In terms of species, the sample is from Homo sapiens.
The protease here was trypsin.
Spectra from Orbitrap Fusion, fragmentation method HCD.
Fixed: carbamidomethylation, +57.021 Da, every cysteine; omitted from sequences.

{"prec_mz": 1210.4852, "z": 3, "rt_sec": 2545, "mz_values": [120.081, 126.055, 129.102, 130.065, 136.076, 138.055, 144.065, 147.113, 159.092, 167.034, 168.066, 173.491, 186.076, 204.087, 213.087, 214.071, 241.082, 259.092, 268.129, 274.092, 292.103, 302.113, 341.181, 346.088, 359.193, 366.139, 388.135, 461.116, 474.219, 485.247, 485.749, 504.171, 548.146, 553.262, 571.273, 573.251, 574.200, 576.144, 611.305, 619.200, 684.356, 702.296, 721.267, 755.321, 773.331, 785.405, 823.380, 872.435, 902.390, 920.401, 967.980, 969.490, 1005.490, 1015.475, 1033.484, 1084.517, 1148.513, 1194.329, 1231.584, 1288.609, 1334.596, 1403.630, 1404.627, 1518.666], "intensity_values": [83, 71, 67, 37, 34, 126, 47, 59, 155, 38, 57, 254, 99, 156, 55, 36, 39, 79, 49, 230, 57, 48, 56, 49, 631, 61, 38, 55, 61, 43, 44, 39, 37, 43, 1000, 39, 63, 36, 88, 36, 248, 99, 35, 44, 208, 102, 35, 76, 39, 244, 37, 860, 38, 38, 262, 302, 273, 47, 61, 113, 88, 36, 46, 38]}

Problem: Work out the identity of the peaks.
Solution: y1 +K at 147.113, y3 +PD at 359.193, y4 +D at 474.219, y5 +P at 571.273, y6 +L at 684.356, y7 +T at 785.405, y8 +S at 872.435, y9 +P at 969.490, y9 2+ at 485.247, y10 +D at 1084.517, y11 +F at 1231.584, y12 +G at 1288.609, y13 +D at 1403.630, y14 +D at 1518.666, b5 at 573.251, b6 +E at 702.296, b7 +A at 773.331, b8 +F at 920.401, b9 +L at 1033.484, b10 +D at 1148.513, b11 +W at 1334.596, y1-H2O at 129.102, y3-H2O at 341.181, y5-H2O at 553.262, b7-H2O at 755.321, b8-H2O at 902.390, b9-H2O at 1015.475, a9 at 1005.490, int. DP at 213.087, int. EE-H2O at 241.082, int. EE at 259.092, int. DW at 302.113, int. DDD at 346.088, int. EEE at 388.135, int. DDDD at 461.116, int. DWSD at 504.171, int. PSTLPD at 611.305, imm(F) at 120.081, imm(W) at 159.092, y9 2+ isotope at 485.749, y13 isotope at 1404.627

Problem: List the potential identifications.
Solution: AKDEEEAFLDWSDDDDDDDDGFDPSTLPDPDK - 99%

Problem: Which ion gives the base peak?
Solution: mz=571.273; ion=y5; description=the last 5 residues (PDPDK), charge 1+

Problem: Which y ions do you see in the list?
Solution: y1, y3, y4, y5, y6, y7, y8, y9, y10, y11, y12, y13 and y14.